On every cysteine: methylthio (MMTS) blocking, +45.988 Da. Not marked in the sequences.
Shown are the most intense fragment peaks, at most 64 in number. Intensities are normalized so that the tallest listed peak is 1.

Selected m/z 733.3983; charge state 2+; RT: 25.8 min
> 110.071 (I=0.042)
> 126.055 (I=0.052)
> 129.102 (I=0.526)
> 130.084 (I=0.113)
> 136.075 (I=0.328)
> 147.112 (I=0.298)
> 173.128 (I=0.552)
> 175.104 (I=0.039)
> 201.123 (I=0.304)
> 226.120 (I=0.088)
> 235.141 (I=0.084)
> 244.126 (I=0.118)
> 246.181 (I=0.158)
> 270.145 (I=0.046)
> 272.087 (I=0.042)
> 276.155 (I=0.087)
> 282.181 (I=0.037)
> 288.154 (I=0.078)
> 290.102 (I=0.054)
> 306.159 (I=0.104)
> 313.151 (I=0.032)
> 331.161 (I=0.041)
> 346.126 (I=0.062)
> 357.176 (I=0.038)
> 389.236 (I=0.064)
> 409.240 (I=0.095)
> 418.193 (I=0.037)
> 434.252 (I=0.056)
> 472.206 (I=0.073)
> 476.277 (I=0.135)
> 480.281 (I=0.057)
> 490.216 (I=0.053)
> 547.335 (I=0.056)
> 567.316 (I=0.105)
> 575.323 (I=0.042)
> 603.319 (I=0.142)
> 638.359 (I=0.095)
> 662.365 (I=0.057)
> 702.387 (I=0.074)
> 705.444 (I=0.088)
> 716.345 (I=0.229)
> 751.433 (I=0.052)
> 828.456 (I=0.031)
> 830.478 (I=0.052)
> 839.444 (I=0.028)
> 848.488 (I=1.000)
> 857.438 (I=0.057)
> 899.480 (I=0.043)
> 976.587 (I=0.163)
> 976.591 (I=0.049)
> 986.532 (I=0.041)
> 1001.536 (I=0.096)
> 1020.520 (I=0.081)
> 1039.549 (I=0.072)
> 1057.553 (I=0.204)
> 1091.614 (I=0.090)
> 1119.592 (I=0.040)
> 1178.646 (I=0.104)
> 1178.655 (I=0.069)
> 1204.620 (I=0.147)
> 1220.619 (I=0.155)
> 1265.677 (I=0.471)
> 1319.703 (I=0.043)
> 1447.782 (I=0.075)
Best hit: SLSSN[+0.9840]KPLASAYVK - 0.99
Modified residues: deamidation on N5 | Elemental formula: C65H108N16O22 | Monoisotopic mass: 1464.7824 Da | Precursor mass error: -0.2 ppm | Share of listed intensity explained: 71% | Precursor neutral mass: 1464.782 Da
What each peak is: {"848.488": "y8", "173.128": "a2", "129.102": "y1-H2O", "1265.677": "y12", "136.075": "imm(Y)", "201.123": "b2", "147.112": "y1", "1057.553": "b11", "976.587": "y9", "246.181": "y2", "1220.619": "b12", "603.319": "internal-PLASAY", "567.316": "y5", "1178.646": "y11", "409.240": "y3", "638.359": "y6", "1091.614": "y10", "288.154": "b3", "472.206": "b5-H2O", "1039.549": "b11-H2O", "480.281": "y4", "490.216": "b5", "751.433": "y7", "830.478": "y8-H2O", "270.145": "b3-H2O", "1319.703": "b13", "899.480": "b9", "331.161": "internal-SN[+0.9840]K", "986.532": "b10", "357.176": "b4-H2O", "282.181": "internal-PLA", "418.193": "internal-SSN[+0.9840]K", "313.151": "internal-SN[+0.9840]K-H2O", "828.456": "b8"}

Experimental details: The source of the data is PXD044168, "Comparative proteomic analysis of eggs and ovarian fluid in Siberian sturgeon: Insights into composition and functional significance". The biological source of the sample is Acipenser baerii. Comparative proteomic study of eggs and ovarian fluid collected from the same five hormonally stimulated Siberian sturgeon females in the spawning season. The aim was to characterise the protein composition of both materials and identify differentially abundant proteins and their functions. The proteins underwent trypsin digestion. Instrument of acquisition: Orbitrap Exploris 480.